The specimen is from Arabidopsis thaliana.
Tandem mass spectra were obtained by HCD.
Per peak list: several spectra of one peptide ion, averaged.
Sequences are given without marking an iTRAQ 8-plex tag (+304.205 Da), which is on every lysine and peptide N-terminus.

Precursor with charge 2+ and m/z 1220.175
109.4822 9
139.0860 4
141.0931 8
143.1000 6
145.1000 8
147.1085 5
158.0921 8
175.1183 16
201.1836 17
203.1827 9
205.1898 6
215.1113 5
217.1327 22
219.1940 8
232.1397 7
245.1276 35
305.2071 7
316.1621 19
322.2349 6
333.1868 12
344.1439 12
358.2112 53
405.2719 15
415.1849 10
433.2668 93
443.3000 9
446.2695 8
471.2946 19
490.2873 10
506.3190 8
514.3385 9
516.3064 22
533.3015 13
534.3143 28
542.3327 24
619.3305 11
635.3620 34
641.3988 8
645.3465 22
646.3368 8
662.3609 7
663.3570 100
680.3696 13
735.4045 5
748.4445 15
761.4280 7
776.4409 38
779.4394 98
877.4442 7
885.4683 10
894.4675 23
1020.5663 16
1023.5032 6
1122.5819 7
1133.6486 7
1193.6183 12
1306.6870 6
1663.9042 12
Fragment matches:
- 175.1183: y1
- 232.1397: y2
- 333.1868: y3
- 446.2695: y4
- 533.3015: y5
- 680.3696: y6
- 779.4394: y7
- 894.4675: y8
- 1023.5032: y9
- 1122.5819: y10
- 1193.6183: y11
- 1306.6870: y12
- 1663.9042: y15
- 433.2668: b1
- 534.3143: b2
- 663.3570: b3
- 776.4409: b4
- 1020.5663: b6
- 1133.6486: b7
- 158.0921: y1-NH3
- 215.1113: y2-NH3
- 316.1621: y3-NH3
- 662.3609: y6-H2O
- 761.4280: y7-H2O
- 877.4442: y8-NH3
- 516.3064: b2-H2O
- 645.3465: b3-H2O
- 646.3368: b3-NH3
- 405.2719: a1
- 506.3190: a2
- 635.3620: a3
- 748.4445: a4
- 217.1327: internal PF-CO
- 245.1276: internal PF
- 344.1439: internal VED
- 358.2112: internal LPF
- 415.1849: internal AVED
- 471.2946: internal LPFL
- 542.3327: internal PFLLA
- 641.3988: internal PFLLAV
- 305.2071: whole tag
Sequences that fit:
1. QTELPFLLAVEDVFSITGR 99%
Modified residues: only the fixed ones | Protein: Elongation factor Tu, chloroplastic (TUFA, P17745) | Residues: 283-301 | Residues whose order the peaks leave open: P5-F6